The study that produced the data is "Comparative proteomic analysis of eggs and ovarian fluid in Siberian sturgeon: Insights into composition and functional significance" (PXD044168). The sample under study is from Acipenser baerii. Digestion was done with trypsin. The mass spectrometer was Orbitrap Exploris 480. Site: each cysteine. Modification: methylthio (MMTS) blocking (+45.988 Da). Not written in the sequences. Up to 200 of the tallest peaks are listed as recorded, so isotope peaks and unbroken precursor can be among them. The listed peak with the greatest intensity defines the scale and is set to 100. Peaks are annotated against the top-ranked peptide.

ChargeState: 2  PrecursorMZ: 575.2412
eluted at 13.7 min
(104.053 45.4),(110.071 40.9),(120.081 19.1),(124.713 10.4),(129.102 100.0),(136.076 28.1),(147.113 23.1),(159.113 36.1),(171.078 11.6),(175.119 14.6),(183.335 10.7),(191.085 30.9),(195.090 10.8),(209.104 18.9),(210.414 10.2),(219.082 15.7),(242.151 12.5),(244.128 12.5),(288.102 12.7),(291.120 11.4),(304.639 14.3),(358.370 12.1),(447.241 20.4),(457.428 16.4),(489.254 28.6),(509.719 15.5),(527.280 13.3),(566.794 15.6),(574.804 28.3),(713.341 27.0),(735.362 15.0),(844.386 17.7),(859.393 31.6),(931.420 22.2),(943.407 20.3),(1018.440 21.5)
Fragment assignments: {"147.113": "y1 +K", "447.241": "y3 +NW", "713.341": "y5 +EH", "844.386": "y6 +M", "931.420": "y7 +S", "1018.440": "y8 +S", "509.719": "y8²⁺", "219.082": "b2 +MS", "129.102": "y1-H2O", "288.102": "b3-H2O", "191.085": "a2", "104.053": "Imm-M", "110.071": "Imm-H"}
First choice: MSSMEHNWK (0.90)
Chemical formula: C48H72N14O15S2
Theoretical neutral mass: 1148.4743 Da
Mass error: -5.6 ppm
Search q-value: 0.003
Measured neutral mass: 1148.468 Da
Residues the ladder does not order: E5-H6, N7-W8